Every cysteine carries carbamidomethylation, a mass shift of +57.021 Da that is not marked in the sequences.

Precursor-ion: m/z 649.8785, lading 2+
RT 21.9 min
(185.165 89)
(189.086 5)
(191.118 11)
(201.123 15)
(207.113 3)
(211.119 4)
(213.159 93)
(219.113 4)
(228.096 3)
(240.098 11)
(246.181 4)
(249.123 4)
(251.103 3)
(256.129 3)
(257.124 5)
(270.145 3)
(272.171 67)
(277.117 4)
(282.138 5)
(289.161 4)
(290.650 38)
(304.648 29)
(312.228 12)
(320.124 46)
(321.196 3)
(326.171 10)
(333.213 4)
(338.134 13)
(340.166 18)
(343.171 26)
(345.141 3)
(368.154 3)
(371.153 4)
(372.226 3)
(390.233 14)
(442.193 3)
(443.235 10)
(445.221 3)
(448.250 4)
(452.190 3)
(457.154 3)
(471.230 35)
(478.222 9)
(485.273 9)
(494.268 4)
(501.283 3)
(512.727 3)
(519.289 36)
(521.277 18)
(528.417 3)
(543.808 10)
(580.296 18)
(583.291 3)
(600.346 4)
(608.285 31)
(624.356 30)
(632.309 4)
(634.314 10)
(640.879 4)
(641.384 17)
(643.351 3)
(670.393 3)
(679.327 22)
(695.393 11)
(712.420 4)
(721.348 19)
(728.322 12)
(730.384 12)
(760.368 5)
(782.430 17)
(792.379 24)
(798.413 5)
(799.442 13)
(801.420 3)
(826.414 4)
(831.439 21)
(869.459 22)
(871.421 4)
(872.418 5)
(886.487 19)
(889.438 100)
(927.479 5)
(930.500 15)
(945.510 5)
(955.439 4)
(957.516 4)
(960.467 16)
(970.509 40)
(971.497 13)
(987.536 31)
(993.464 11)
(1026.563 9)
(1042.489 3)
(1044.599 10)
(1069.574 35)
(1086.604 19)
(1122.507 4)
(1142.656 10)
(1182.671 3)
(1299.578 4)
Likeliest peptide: VIVTSSAPVRGGR [confident]
Modifications: none
Molecular formula: C55H99N19O17
Error: -3.2 ppm
Intensity explained: 34%
Backbone bonds with an ion: 7 of 12
Protein's organism: Leishmania mexicana
Order not fixed by the main ion series: P8-R10, G11-R13
Peak assignments: a2 185.17 | b2 213.16 | internal SAP 256.13 | y3 289.16 | b3 312.23 | y6^2+ 321.20 | y10^2+ 494.27 | y11^2+ 543.81 | y12^2+ 600.35 | y6-NH3 624.36 | precursor-H2O^2+ 640.88 | y6 641.38 | y7-NH3 695.39 | y7 712.42 | y8-NH3 782.43 | y9-NH3 869.46 | y9 886.49 | y10-NH3 970.51 | y10 987.54 | y11-NH3 1069.57 | y11 1086.60 | y12-NH3 1182.67

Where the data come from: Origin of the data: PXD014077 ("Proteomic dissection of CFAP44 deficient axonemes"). Organism: Leishmania mexicana MHOM/GT/2001/U1103. Experimental condition: strain: MHOM/GT/2001/U1103 Cas9 T7; material: flagellar skeletons (axonemes) of promastigotes; genotype: parental (Cas9 T7); extract: detergent- and salt-insoluble flagellar skeleton fraction. Proteolysis: trypsin. Tandem mass spectra were obtained on Q Exactive by means of HCD fragmentation.